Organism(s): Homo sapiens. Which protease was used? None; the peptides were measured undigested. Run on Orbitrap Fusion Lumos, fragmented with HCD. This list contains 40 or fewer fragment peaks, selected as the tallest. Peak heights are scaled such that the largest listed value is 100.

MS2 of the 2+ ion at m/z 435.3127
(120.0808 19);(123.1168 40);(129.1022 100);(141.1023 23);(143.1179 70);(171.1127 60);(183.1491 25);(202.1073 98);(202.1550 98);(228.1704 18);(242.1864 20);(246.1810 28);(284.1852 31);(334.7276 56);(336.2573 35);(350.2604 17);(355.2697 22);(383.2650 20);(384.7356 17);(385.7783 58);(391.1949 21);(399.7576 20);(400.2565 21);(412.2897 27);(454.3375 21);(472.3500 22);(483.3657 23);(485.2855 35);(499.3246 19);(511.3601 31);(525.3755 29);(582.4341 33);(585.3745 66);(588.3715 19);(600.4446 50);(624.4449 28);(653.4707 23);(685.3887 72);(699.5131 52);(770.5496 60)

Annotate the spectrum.
| m/z | ion |
|---|---|
| 246.18 | y2 +KV |
| 472.35 | y4 +IL |
| 600.44 | y5 +K |
| 699.51 | y6 +V |
| 350.26 | y6 2+ |
| 770.55 | y7 +A |
| 385.78 | y7 2+ |
| 171.11 | b2 +VA |
| 511.36 | b5 +VKI |
| 624.44 | b6 +L |
| 228.17 | y2-H2O |
| 454.34 | y4-H2O |
| 143.12 | a2 |
| 242.19 | a3 |
| 483.37 | a5 |
| 355.27 | KIL internal |
| 412.29 | AVKI internal |

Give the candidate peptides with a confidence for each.
VAVKILKV
Probability: 0.99
Other possibilities: none

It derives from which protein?
RAF proto-oncogene serine/threonine-protein kinase (RAF1, P04049), residues 372 to 379.

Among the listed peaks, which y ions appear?
y2, y4, y5, y6 and y7.